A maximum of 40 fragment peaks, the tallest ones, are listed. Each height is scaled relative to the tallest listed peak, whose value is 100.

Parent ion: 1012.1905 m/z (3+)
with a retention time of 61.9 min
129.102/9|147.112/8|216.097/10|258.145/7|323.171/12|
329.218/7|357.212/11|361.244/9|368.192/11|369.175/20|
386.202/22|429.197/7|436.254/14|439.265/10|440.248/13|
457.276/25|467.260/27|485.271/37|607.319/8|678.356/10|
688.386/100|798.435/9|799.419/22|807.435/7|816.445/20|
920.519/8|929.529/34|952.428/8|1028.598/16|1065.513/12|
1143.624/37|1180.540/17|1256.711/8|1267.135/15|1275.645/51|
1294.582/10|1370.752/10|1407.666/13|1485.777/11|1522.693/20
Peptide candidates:
* QSLGVPPQLGNAC(cam)NLDNLDVLQPTETIK - toss-up, 50%
* QSLGVPPQIGNAC(cam)NLDNLDVLQPTETIK - toss-up, 50%
These differ only by I and L, which have the same mass.
Explained peaks for the leading candidate:
y1	147.112
y3	361.244
y6	688.386
y7	816.445
y8	929.529
y9	1028.598
y10	1143.624
y11	1256.711
y12	1370.752
y13	1485.777
y23^2+	1275.645
b2	216.097
b4	386.202
b5	485.271
b8	807.435
b9	920.519
y1-18	129.102
y7-18	798.435
y7-17	799.419
y23-17^2+	1267.135
b4-18	368.192
b4-17	369.175
b5-18	467.260
a5	457.276
internal-SLG	258.145
internal-PPQ	323.171
internal-SLGV	357.212
internal-PTET	429.197
internal-PPQL	436.254
internal-LQPT	440.248
internal-PPQLGN	607.319

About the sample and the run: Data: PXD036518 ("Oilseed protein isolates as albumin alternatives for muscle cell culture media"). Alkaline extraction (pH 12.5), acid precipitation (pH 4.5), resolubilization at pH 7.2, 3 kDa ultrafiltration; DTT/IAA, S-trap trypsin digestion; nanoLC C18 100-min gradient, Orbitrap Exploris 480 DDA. Experimental condition: organism: Brassica napus; material: rapeseed protein isolate; extract: alkaline extraction, acid precipitation, soluble at pH 7.2, ultrafiltration 3 kDa. The sample was digested using trypsin. Precursors were fragmented using HCD; instrument: Orbitrap Exploris 480.